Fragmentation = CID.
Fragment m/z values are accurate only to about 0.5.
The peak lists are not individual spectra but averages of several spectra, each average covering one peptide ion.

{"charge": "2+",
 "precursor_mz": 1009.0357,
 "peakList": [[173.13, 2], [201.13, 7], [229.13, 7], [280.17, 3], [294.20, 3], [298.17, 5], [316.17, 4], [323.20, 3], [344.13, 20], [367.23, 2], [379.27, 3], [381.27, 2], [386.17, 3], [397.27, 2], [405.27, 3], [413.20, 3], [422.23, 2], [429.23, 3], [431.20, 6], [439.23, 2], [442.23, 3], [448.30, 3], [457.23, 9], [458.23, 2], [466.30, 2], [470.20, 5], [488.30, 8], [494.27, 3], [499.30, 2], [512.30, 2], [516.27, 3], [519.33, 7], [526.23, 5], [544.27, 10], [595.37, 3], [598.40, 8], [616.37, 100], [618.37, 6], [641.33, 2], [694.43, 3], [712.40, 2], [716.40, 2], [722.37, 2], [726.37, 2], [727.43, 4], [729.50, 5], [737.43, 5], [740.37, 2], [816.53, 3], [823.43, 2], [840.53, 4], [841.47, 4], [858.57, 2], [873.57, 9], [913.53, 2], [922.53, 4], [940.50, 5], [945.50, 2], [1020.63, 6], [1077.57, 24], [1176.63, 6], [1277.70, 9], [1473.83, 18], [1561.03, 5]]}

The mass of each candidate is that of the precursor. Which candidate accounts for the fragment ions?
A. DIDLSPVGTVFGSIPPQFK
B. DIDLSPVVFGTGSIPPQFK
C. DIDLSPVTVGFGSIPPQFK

Result: C, DIDLSPVTVGFGSIPPQFK.

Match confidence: confident, 99%
Annotation: 616.37 y5, 1077.57 y10, 344.13 b3, 1473.83 y14, 544.27 b5, 1277.70 y12, 457.23 b4, 873.57 y8, 598.40 y5-H2O, 519.33 y4, 229.13 b2, 201.13 a2, 1176.63 y11, 1020.63 y9, 729.50 y6, 737.43 y14++, 526.23 b5-H2O, 940.50 b9, 922.53 b9-H2O, 316.17 a3, 841.47 b8, 516.27 a5, 429.23 a4, 294.20 y2, 405.27 y3-NH3, 816.53 y7, 740.37 b7, 641.33 b6, 823.43 b8-H2O, 722.37 b7-H2O, 422.23 y3, 458.23 b4 M+1, 439.23 b4-H2O